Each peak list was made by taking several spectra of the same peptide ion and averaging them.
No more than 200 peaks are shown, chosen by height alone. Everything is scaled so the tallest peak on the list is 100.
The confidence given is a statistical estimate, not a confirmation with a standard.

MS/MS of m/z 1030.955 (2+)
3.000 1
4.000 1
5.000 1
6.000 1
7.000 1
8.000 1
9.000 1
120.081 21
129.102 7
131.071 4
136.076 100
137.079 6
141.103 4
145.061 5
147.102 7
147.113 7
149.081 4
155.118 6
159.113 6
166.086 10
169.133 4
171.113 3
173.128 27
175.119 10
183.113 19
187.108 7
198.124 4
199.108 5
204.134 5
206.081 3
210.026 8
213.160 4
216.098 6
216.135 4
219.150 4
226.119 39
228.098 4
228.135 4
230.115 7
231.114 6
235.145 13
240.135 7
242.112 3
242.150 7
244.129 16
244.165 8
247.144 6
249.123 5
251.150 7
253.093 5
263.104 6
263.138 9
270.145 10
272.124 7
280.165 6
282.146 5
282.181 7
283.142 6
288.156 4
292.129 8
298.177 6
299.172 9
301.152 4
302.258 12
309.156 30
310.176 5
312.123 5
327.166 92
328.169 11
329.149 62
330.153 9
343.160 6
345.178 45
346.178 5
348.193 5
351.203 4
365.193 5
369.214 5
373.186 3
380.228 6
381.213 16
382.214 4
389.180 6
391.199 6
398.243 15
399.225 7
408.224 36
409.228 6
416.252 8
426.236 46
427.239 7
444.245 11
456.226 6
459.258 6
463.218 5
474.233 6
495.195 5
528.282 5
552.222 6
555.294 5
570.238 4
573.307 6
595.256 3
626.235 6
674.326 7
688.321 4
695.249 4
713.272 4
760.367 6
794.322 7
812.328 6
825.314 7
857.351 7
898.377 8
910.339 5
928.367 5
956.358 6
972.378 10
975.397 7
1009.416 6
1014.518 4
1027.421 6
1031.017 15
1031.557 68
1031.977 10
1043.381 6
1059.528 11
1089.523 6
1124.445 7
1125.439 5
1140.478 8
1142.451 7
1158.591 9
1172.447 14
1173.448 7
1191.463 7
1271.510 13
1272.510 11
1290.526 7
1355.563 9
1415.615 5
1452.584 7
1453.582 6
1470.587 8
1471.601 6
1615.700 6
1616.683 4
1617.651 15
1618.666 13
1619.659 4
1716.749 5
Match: GSVTVFDSQGNAHDMSVYF [almost certain, 99%]
Elemental formula: C90H129N23O31S | Theoretical neutral mass: 2059.8946 Da | Share of listed intensity explained: 46% | Cleavages seen: 11 of 18
Fragment assignments: F immonium 120.08, Y immonium 136.08, Y immonium 13C 137.08, b2 145.06, internal-SV-CO 159.11, y1 166.09, internal-SV 187.11, internal-SQ 216.10, a3 216.14, internal-VF-CO 219.15, b3-H2O 226.12, internal-VY-CO 235.15, b3 244.13, internal-VF 247.14, internal-HD 253.09, internal-FD 263.10, internal-VY 263.14, internal-SVT-H2O 270.15, internal-SVT 288.16, b4-H2O 327.17, b4-H2O 13C 328.17, y2 329.15, y2 13C 330.15, b4 345.18, b4 13C 346.18, internal-TVF 348.19, a5 416.25, b5-H2O 426.24, b5-H2O 13C 427.24, b5 444.25, internal-TVFD 463.22, b6-H2O 573.31, y7 898.38, y10 1140.48, y12 1355.56, b14 1415.62, y13-H2O 1452.58, y13-H2O 13C 1453.58, y13 1470.59, y13 13C 1471.60, y14 1617.65, y14 13C 1618.67, y14 13C2 1619.66

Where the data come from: The specimen is from Escherichia coli. Dissociation method: HCD.